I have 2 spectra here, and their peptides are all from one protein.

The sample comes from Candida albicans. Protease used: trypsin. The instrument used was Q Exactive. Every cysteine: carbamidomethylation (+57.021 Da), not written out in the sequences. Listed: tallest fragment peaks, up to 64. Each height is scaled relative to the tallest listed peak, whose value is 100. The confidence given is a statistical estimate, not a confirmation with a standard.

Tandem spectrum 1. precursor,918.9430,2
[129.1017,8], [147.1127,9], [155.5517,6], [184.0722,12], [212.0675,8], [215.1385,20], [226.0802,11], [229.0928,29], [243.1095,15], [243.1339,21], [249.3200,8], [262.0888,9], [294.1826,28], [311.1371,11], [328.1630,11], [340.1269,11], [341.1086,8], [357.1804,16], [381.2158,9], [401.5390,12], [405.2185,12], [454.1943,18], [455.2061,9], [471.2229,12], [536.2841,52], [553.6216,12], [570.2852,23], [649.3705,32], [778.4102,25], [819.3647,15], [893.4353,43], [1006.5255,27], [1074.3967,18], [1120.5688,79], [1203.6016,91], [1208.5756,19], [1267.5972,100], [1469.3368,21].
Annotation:
129.1017 → y1-H2O
147.1127 → y1
215.1385 → a2
229.0928 → int NN
243.1095 → int NQ
243.1339 → b2
262.0888 → int M(+15.99)N
294.1826 → y2
328.1630 → int NNV
357.1804 → b3
405.2185 → y3-NH3
454.1943 → b4-NH3
471.2229 → b4
536.2841 → y4
570.2852 → b5
649.3705 → y5
778.4102 → y6
893.4353 → y7
1006.5255 → y8
1120.5688 → y9
1203.6016 → y10-CH4SO
1267.5972 → y10
ID: IENNVM(+15.99)NLDEINQFK
Confidence in the match: 99%

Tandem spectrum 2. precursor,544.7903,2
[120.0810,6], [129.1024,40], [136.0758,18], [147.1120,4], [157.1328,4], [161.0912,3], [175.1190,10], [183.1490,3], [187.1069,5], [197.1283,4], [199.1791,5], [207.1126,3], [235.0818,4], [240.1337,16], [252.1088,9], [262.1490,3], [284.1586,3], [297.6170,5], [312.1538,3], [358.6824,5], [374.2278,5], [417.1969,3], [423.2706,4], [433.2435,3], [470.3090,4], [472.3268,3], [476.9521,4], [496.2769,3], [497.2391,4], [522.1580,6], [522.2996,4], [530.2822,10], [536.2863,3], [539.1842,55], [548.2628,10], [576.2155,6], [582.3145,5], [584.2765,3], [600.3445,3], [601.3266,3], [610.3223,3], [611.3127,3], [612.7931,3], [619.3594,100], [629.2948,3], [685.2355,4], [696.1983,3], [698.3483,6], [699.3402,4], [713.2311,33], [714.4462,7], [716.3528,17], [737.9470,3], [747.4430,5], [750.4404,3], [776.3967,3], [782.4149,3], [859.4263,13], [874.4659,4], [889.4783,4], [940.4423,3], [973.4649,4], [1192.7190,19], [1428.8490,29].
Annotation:
120.0810 → imm F
175.1190 → y1
262.1490 → y2
374.2278 → y6²⁺
522.2996 → y4
536.2863 → parent-NH3²⁺
619.3594 → y5
747.4430 → y6
ID: (-17.03)-QTEKPLFSR
Confidence in the match: 98%

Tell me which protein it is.
Mitochondrial 54S ribosomal protein YmL11 (CAALFM_C404820CA, Q5A693).

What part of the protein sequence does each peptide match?
QTEKPLFSR (54-62), IENNVMNLDEINQFK (185-199).

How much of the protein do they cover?
The covered part amounts to 24 of 258 residues (9%).